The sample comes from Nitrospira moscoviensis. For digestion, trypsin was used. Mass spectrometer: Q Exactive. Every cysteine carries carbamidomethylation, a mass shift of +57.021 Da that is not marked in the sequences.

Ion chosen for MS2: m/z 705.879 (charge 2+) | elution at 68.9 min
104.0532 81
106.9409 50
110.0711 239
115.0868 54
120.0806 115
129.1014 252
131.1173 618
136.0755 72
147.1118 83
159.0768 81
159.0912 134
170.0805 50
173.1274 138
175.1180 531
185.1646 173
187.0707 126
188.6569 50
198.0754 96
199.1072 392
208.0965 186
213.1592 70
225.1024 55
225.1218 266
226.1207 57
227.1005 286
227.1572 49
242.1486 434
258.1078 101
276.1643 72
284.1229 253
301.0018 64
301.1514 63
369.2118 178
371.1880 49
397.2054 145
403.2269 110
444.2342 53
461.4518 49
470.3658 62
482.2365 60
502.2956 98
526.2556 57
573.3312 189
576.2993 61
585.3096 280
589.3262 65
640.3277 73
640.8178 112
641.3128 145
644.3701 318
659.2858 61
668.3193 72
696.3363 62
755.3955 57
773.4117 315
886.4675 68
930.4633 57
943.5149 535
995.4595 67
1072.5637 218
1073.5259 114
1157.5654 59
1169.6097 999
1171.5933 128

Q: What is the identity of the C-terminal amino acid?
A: That is arginine (R).

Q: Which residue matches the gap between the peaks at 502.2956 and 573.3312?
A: For a gap of 71.0356, the match is alanine (A), with residue mass 71.0371.

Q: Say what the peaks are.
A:
159.0768	int(EG-CO)
175.1180	y1
185.1646	int(VL-CO)
187.0707	int(EG)
199.1072	int(PE-CO)
213.1592	int(VL)
225.1218	b2-NH3
227.1005	int(PE)
242.1486	b2
284.1229	int(PEG)
371.1880	int(GLEA)
397.2054	int(PEGL)
403.2269	y3
502.2956	y4
573.3312	y5
576.2993	y11-H2O(2+)
585.3096	y11(2+)
640.3277	y12-H2O(2+)
640.8178	y12-NH3(2+)
644.3701	y6
755.3955	y7-H2O
773.4117	y7
943.5149	y9
1072.5637	y10
1169.6097	y11

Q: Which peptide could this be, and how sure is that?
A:
#1 LQPEGLEAAVLDR	99%

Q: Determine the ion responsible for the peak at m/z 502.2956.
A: m/z 502.2956: y4, the last 4 residues (VLDR), charge 1+.

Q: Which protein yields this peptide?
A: Proteasome subunit alpha (prcA, A0A0K2GH61), residues 197 to 209.

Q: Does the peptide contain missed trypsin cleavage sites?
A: No missed cleavages.

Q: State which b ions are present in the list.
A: b2.